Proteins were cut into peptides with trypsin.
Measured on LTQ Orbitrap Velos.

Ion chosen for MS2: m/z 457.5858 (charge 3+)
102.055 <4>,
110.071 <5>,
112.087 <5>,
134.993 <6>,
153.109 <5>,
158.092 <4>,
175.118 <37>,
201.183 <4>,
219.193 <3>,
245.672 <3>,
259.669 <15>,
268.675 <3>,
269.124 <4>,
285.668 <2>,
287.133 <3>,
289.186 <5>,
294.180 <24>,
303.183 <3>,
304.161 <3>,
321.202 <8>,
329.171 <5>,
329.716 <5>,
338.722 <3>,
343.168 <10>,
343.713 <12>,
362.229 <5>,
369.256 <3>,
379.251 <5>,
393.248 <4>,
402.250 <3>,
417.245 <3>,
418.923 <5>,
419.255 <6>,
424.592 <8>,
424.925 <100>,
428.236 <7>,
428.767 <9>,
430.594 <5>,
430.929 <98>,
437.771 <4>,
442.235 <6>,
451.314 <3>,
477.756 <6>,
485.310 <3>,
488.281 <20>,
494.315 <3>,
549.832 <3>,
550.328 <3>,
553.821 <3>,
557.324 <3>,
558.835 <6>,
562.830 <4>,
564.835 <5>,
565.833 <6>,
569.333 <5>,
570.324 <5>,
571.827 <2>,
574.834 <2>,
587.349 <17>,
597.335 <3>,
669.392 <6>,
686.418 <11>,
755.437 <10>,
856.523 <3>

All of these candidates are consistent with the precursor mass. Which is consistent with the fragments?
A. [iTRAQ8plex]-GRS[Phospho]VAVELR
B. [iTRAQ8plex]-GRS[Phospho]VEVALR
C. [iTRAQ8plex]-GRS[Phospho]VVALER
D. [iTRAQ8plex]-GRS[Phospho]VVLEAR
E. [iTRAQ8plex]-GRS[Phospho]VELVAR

C.

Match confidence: high
Explained peaks:
  102.055 imm. E
  112.087 imm. R-NH3
  158.092 y1-NH3
  175.118 y1
  259.669 b2 2+
  285.668 y5-NH3 2+
  287.133 y2-NH3
  294.180 y5 2+
  304.161 y2
  343.168 b3 2+
  343.713 y6 2+
  362.229 b1
  393.248 b5-H3PO4 2+
  417.245 y3
  424.925 parent-H3PO4 3+
  428.767 b6-H3PO4 2+
  442.235 b5 2+
  477.756 b6 2+
  485.310 b7-H3PO4 2+
  488.281 y4
  549.832 b8-H3PO4 2+
  569.333 y5-H2O
  570.324 y5-NH3
  587.349 y5
  669.392 y6-NH3
  686.418 y6
  755.437 y7-H3PO4
  856.523 b6-H3PO4